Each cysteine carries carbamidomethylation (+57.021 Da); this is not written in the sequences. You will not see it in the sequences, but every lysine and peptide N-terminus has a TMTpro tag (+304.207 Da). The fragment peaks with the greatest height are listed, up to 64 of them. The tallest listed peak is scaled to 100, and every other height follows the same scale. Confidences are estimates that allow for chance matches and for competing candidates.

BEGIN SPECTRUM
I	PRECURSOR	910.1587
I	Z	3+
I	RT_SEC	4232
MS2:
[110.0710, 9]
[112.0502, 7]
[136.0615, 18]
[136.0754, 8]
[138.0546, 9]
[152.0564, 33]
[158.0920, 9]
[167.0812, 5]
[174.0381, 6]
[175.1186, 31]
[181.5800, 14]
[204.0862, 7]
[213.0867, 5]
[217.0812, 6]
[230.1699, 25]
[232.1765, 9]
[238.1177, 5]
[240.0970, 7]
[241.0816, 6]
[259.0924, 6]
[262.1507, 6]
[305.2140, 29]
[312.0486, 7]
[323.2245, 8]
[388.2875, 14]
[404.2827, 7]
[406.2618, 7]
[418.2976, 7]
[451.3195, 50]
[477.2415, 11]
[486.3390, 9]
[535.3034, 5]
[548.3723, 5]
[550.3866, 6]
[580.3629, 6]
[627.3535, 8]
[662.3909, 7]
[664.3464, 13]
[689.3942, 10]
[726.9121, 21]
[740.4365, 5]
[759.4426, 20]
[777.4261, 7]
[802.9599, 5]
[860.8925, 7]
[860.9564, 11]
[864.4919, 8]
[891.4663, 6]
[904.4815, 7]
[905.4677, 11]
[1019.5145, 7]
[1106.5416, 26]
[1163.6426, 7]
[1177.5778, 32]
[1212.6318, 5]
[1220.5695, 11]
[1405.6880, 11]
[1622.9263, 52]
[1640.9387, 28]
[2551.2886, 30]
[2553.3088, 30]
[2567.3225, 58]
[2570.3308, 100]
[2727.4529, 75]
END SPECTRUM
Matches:
#1 TEELNKEVASNSELVQSSR (prob. 99%)
PTMs: only the fixed ones; Calculated monoisotopic mass: 2727.4536 Da; Intensity explained: 31%; Backbone bonds with an ion: 15 of 18; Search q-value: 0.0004; Protein match: Keratin, type I cytoskeletal 16 (KRT16, P08779); Residues: 312-330; Protein's organism: Homo sapiens; Neutral mass: 2727.454 Da; Order not fixed by the main ion series: S12-E13, L14-V15, Q16-S17
Labelled peaks:
| m/z | ion |
|---|---|
| 158.09 | y1-NH3 |
| 175.12 | y1 |
| 262.15 | y2 |
| 305.21 | intact tag |
| 406.26 | b1 |
| 477.24 | y4 |
| 535.30 | b2 |
| 662.39 | b6^2 |
| 664.35 | b3 |
| 689.39 | y6 |
| 726.91 | b7^2 |
| 777.43 | b4 |
| 802.96 | b9-H2O^2 |
| 891.47 | b5 |
| 904.48 | prec-NH3^3 |
| 905.47 | y8 |
| 1019.51 | y9 |
| 1106.54 | y10 |
| 1177.58 | y11 |
| 1405.69 | y13 |
| 1622.93 | b9 |

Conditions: The sample originates from Mus musculus. Experimental condition: material: chondrocytes; extract: phosphopeptide enriched (Fe-NTA); fraction: 07. The proteins had been digested by trypsin. What were the spectra measured on? Orbitrap Fusion Lumos.